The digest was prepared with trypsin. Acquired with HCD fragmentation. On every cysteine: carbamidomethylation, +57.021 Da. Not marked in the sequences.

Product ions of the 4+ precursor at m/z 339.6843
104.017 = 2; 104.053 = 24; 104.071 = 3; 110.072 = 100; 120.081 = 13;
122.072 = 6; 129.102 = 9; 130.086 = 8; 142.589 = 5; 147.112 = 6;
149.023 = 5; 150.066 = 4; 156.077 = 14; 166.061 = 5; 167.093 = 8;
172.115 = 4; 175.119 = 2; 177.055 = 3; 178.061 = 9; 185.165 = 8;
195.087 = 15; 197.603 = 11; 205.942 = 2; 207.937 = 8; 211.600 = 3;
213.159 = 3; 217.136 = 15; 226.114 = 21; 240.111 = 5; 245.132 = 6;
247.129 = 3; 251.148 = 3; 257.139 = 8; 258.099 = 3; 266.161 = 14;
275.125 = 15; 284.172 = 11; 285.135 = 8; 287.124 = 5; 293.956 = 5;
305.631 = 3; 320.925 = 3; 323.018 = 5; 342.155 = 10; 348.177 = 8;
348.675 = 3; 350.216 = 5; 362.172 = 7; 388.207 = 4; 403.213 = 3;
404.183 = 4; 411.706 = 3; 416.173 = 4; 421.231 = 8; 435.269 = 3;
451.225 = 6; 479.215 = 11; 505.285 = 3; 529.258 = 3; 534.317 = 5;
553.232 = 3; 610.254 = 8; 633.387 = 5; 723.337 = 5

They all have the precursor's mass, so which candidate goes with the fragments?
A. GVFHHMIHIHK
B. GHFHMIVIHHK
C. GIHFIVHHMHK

Which one? B, GHFHMIVIHHK.

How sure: almost certain, 99%
Assigned peaks:
147.112 → y1
284.172 → y2
142.589 → y2²⁺
421.231 → y3
534.317 → y4
633.387 → y5
195.087 → b2
342.155 → b3
479.215 → b4
240.111 → b4²⁺
610.254 → b5
305.631 → b5²⁺
723.337 → b6
362.172 → b6²⁺
411.706 → b7²⁺
129.102 → y1-H2O
130.086 → y1-NH3
266.161 → y2-H2O
167.093 → a2
185.165 → int(IV-CO)
213.159 → int(IV)
217.136 → int(MI-CO)
245.132 → int(MI)
247.129 → int(HH-CO)
251.148 → int(IH)
257.139 → int(HF-CO)
275.125 → int(HH)
285.135 → int(HF)
350.216 → int(VIH)
388.207 → int(IHH)
416.173 → int(FHM)
529.258 → int(FHMI)
553.232 → int(HFHM)
104.053 → Imm-M
110.072 → Imm-H
120.081 → Imm-F